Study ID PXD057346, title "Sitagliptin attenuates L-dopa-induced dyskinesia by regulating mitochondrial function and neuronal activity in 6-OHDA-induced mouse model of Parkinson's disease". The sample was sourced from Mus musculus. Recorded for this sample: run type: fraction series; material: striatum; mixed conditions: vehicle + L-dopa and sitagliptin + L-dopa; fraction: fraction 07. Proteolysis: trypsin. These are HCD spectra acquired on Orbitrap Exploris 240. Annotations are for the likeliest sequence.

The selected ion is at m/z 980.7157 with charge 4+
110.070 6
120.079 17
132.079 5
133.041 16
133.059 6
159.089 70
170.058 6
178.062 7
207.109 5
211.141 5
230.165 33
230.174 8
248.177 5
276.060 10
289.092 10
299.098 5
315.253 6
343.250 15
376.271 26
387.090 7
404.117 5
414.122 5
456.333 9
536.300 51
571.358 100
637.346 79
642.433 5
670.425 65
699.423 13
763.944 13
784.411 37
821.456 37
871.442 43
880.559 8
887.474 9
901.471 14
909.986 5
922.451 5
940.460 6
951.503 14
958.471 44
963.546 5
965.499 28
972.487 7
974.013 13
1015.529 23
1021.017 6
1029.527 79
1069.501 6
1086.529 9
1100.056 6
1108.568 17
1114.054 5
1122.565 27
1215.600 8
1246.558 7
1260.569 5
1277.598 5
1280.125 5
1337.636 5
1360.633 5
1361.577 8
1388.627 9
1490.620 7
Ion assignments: y1 +K[+229.1629] at 376.271; y2 +C[+57.0215] at 536.300; y3 +T at 637.346; y4 +F at 784.411; y5 +S at 871.442; y6 +S at 958.471; y7 +Q at 1086.529; y8 +C[+57.0215] at 1246.558; y9 +D at 1361.577; y10 +E at 1490.620; b1 +[+229.1629]-I at 343.250; b2 +L at 456.333; b3 +D at 571.358; b4 +V at 670.425; b6 +PL at 880.559; b8++ +C[+57.0215]K[+229.1629] at 699.423; b9++ +E at 763.944; b10++ +D at 821.456; b11++ +C[+57.0215] at 901.471; b12++ +Q at 965.499; b13++ +Q at 1029.527; b14++ +W at 1122.565; b15++ +W at 1215.600; b16++ +E at 1280.125; b17++ +D at 1337.636; y6-H2O at 940.460; y7-NH3 at 1069.501; b13-NH3++ at 1021.017; b14-NH3++ at 1114.054; a1 at 315.253; a4 at 642.433; internal PL at 211.141; internal DC[+57.0215] at 276.060; internal C[+57.0215]Q at 289.092; internal DC[+57.0215]Q at 404.117; internal PLC[+57.0215]K[+229.1629]ED at 972.487; F immonium at 120.079; C(cam) immonium at 133.041; W immonium at 159.089; whole tag at 230.165
Putative IDs:
#1 [+229.1629]-ILDVPLC[+57.0215]K[+229.1629]EDC[+57.0215]QQWWEDC[+57.0215]QSSFTC[+57.0215]K[+229.1629] (confidence 99%)
PTMs: a TMT 6/10/11-plex tag on the N-terminus, carbamidomethylation on C7, a TMT 6/10/11-plex tag on K8, carbamidomethylation on C11, carbamidomethylation on C18, carbamidomethylation on C24 and a TMT 6/10/11-plex tag on K25 | Formula: C162[13C]12H266N39[15N]3O52S4 | Precursor mass error: -8.2 ppm | Share of listed intensity explained: 84% | Order not shown by the fragments: P5-L6, C7-K8